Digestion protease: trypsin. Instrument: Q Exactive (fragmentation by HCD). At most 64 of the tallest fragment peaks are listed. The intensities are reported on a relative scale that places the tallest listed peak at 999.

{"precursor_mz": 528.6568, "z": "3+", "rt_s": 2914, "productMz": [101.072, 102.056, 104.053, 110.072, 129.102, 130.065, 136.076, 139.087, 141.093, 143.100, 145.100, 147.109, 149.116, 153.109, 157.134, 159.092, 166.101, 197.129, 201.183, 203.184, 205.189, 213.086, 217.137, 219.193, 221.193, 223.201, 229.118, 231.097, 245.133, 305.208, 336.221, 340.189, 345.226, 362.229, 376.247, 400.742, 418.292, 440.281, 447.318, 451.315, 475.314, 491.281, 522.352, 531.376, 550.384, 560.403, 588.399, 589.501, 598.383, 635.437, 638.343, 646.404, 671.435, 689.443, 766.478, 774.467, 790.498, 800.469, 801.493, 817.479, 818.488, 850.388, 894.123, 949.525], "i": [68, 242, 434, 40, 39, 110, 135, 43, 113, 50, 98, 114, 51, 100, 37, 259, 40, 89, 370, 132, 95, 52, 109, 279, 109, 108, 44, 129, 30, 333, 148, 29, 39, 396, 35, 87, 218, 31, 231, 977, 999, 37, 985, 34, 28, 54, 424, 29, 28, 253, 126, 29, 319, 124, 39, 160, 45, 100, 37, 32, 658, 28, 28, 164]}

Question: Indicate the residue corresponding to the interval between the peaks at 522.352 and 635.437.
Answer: Gap 113.085: leucine or isoleucine (L/I), residue mass 113.084.

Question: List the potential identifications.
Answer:
* (+304.21)-GLITEMIAK(+304.21) (confidence 0.99)

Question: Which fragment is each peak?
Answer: imm E = 102.06, imm M = 104.05, internal-TE-H2O = 213.09, internal-TE = 231.10, tag ion = 305.21, b1 = 362.23, a2 = 447.32, y1 = 451.32, b2 = 475.31, y2 = 522.35, a3 = 560.40, b3 = 588.40, y3 = 635.44, b4-H2O = 671.44, b4 = 689.44, y4 = 766.48, b5-H2O = 800.47, b5 = 818.49, b6 = 949.53

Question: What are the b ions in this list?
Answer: b1, b2, b3, b4, b5 and b6.

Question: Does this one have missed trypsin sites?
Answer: None.

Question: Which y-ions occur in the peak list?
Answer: y1, y2, y3 and y4.

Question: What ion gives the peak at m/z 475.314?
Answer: At m/z 475.314: b2, corresponding to the first 2 residues (GL), charge 1+.